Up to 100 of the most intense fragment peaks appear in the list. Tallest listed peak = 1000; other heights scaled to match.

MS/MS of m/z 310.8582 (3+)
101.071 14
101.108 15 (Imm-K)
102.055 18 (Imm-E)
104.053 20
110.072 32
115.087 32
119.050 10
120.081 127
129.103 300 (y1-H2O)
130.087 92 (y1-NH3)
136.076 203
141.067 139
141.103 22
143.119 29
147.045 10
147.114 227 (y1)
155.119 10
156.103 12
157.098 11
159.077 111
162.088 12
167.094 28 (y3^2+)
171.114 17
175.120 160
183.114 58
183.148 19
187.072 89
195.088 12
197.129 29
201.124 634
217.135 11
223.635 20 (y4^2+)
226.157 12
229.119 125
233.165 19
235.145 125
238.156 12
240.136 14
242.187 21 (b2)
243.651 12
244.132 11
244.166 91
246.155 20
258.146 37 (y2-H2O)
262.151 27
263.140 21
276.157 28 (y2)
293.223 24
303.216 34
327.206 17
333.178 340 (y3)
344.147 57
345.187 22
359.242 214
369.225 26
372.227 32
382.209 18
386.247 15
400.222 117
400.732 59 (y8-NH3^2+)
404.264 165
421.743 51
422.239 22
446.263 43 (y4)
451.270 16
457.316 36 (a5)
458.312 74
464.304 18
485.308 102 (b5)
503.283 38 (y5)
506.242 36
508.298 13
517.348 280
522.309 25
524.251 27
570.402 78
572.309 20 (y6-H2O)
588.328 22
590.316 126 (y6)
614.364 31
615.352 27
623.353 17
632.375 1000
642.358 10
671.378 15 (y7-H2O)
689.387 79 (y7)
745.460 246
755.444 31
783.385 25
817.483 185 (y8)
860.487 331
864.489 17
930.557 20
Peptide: IKVSGLGEK
Certainty: firm, 99%
Also possible: none in contention
Elemental formula: C41H75N11O13
Monoisotopic mass: 929.5546 Da
Precursor error: -1.9 ppm
Source protein: Filamin-A (FLNA, P21333)

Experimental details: The sample originates from Homo sapiens. Digested with trypsin. The mass spectrometer was Orbitrap Exploris 480. Processing: isotope clusters collapsed and converted to charge 1; other peaks left as measured.